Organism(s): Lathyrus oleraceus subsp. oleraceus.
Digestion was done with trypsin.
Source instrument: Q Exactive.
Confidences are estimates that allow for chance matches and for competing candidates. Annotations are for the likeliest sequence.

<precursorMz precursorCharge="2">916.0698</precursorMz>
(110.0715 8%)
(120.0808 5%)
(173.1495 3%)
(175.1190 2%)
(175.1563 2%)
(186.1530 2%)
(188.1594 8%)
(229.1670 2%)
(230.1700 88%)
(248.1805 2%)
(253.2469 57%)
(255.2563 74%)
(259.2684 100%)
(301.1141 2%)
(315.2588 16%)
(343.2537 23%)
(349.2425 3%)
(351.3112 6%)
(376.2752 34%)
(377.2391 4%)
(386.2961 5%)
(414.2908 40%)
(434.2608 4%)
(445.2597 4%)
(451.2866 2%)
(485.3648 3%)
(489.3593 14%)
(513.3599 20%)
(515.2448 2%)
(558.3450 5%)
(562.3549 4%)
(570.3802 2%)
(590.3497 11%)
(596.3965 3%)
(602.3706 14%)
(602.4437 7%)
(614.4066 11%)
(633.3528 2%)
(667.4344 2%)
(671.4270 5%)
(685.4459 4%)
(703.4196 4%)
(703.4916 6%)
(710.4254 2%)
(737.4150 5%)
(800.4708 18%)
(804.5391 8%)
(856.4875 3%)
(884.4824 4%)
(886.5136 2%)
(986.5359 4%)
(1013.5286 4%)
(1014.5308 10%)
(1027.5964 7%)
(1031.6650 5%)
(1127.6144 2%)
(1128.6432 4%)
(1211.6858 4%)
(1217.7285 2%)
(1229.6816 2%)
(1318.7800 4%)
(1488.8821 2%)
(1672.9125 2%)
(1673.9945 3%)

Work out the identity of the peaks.
376.28 -> y1; 489.36 -> y2; 602.44 -> y3; 703.49 -> y4; 804.54 -> y5; 1031.67 -> y7; 1217.73 -> y9; 1318.78 -> y10; 1488.88 -> y12; 343.25 -> b1; 414.29 -> b2; 513.36 -> b3; 614.41 -> b4; 685.45 -> b5; 800.47 -> b6; 1027.60 -> b8; 1128.64 -> b9; 1229.68 -> b10; 596.40 -> b4-H2O; 667.43 -> b5-H2O; 1211.69 -> b10-H2O; 315.26 -> a1; 386.30 -> a2; 485.36 -> a3; 301.11 -> internal ADN; 230.17 -> tag ion

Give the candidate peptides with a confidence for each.
[TMT6plex]-IAVTADNITTLLK[TMT6plex] (confident, 99%)

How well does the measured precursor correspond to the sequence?
Error in ppm: +1.0 (calculated m/z 916.0689).

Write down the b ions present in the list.
b1, b2, b3, b4, b5, b6, b8, b9 and b10.

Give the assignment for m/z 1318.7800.
m/z 1318.7800 represents y10, namely the last 10 residues (TADNITTLLK), charge 1+.

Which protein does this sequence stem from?
Retrovirus-related Pol polyprotein from transposon TNT 1-94-like beta-barrel domain-containing protein (KIW84_061911, A0A9D4W3S3, Pisum sativum), residues 244 to 256 (other genes whose proteins hold it: 1).